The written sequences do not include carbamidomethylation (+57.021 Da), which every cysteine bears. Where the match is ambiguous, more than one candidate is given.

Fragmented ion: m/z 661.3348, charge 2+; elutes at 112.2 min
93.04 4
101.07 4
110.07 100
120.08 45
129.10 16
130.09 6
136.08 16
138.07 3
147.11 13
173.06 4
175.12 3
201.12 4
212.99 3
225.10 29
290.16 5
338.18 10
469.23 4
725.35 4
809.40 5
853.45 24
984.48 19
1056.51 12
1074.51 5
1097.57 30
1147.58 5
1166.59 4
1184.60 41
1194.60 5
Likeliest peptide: HSLMPMLETLK, carrying a sodium ion in place of a proton (+21.982 Da) at an undetermined site
Posterior probability: 90%
Peaks accounted for: [(147.11, "y1"), (853.45, "y7"), (984.48, "y8"), (1097.57, "y9"), (1184.60, "y10"), (225.10, "b2"), (338.18, "b3"), (469.23, "b4"), (129.10, "y1-H2O"), (130.09, "y1-NH3"), (1166.59, "y10-H2O"), (201.12, "int SL"), (110.07, "H immonium")]

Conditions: Protease used: trypsin. Acquired on Q Exactive Plus.